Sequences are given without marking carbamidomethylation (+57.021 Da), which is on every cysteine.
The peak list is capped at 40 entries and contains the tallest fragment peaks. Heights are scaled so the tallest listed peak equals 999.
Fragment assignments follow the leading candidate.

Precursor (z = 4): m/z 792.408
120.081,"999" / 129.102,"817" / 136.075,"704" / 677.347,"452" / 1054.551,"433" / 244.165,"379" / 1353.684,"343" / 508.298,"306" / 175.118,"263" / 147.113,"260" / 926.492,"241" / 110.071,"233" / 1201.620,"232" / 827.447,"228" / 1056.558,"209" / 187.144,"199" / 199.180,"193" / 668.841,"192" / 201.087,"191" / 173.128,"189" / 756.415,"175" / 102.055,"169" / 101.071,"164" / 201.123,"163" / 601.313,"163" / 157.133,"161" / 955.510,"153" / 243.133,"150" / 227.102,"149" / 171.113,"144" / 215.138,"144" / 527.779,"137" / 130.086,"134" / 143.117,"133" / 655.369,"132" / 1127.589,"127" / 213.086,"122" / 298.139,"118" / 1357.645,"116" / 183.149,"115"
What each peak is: Q immonium = 101.071; E immonium = 102.055; H immonium = 110.071; F immonium = 120.081; VA-CO internal = 143.117; VA internal = 171.113; y1 = 175.118; a2 = 199.180; AE internal = 201.087; LE-CO internal = 215.138; PE internal = 227.102; LE internal = 243.133; EAP internal = 298.139; y4 = 508.298; b9²⁺ = 527.779; b10²⁺ = 601.313; y5 = 655.369; y12-NH3²⁺ = 668.841; y12²⁺ = 677.347; y6 = 756.415; y7 = 827.447; b8 = 926.492; y8 = 955.510; b9 = 1054.551; y9 = 1056.558; y10 = 1127.589; b10 = 1201.620; y12 = 1353.684
Best candidate: LLRLEGEDQFLEVAEAPEATQATFPVHR
ID confidence: probable
Next best: none close
Modified residues: none
Theoretical neutral mass: 3165.6095 Da
Share of listed intensity explained: 66%
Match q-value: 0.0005

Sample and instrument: Protein cleavage by trypsin. For these measurements the instrument was Q Exactive HF-X.